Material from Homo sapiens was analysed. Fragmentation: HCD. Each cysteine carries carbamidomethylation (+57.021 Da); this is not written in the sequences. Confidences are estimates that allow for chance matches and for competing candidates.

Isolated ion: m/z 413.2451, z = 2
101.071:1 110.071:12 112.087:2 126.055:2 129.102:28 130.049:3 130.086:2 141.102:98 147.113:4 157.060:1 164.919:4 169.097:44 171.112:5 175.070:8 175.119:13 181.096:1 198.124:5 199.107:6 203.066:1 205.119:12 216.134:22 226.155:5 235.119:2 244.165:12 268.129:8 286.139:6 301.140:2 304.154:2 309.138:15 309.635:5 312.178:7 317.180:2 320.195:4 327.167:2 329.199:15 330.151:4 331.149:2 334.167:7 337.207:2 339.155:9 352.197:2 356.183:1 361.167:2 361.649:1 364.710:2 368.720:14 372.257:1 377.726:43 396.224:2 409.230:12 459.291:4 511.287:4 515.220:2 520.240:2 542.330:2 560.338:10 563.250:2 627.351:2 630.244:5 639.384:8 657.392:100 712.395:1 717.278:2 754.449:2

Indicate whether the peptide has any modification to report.
None to report.

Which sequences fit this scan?
APPTSKPK
Confidence in the match: 0.99

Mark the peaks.
657.392 y6, 141.102 a2, 169.097 b2, 377.726 y7^2, 129.102 y1-H2O, 216.134 internal-SK, 329.199 y6^2, 368.720 y7-H2O^2, 244.165 y2, 560.338 y5, 268.129 internal-PTS-H2O, 639.384 y6-H2O, 286.139 internal-PTS, 199.107 internal-PT, 198.124 internal-SK-H2O, 226.155 y2-H2O, 171.112 internal-PT-CO, 147.113 y1, 320.195 y6-H2O^2, 511.287 internal-PPTSK, 459.291 y4, 130.086 y1-NH3, 317.180 internal-TSK, 542.330 y5-H2O, 754.449 y7, 181.096 internal-PT-H2O, 372.257 y3

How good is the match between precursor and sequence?
Using the theoretical m/z of 413.2451, one obtains an error of +0.1 ppm.

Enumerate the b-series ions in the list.
b2.

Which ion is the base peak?
m/z 657.392: y6, the last 6 residues (PTSKPK), charge 1+.

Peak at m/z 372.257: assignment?
Peak at m/z 372.257, assigned y3: the last 3 residues (KPK), charge 1+.